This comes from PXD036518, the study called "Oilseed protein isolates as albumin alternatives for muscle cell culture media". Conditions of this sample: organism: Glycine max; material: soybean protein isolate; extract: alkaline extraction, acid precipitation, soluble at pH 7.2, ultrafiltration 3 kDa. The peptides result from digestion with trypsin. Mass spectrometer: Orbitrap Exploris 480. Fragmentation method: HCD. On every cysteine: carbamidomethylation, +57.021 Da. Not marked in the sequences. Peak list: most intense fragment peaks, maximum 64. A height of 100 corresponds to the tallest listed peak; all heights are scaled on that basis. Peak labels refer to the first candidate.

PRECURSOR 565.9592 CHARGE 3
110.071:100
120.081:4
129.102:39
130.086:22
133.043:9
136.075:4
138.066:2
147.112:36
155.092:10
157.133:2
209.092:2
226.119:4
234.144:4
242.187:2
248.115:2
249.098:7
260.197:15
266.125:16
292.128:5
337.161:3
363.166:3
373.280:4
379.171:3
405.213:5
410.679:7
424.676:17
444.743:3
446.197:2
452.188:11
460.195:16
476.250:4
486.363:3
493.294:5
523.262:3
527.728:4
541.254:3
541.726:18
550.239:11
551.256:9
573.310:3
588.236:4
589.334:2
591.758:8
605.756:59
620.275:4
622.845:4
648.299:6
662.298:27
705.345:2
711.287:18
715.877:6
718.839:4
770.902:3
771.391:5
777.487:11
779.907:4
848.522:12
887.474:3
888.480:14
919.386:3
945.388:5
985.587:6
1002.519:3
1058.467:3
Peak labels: y1 +K 147.112, y2 +I 260.197, y3 +L 373.280, y4 +L 486.363, y6 +YQ 777.487, y7 +A 848.522, y8 +H 985.587, y8 2+ 493.294, y9 2+ +C 573.310, y10 2+ +V 622.845, y12 2+ +AD 715.877, y13 2+ +Q 779.907, b2 +HQ 266.125, b3 +A 337.161, b4 +D 452.188, b5 +V 551.256, b6 +C 711.287, b7 2+ +H 424.676, b8 +A 919.386, b8 2+ 460.195, b9 2+ +Y 541.726, b10 2+ +Q 605.756, b11 2+ +L 662.298, b12 2+ +L 718.839, y1-H2O 129.102, y1-NH3 130.086, y2-H2O 242.187, y13-H2O 2+ 770.902, y13-NH3 2+ 771.391, b2-H2O 248.115, b2-NH3 249.098, a5 523.262, int(YQ) 292.128, int(AYQ) 363.166, int(YQL) 405.213, int(AYQL) 476.250, Imm-H 110.071, Imm-C(cam) 133.043, Imm-Y 136.075
Rank 1: HQADVCHAYQLLIK (high)
Modified residues: only the fixed ones
Molecular formula: C75H118N22O21S
Cleavages seen: 13 of 13
Measured neutral mass: 1694.856 Da
Residues whose order the peaks leave open: none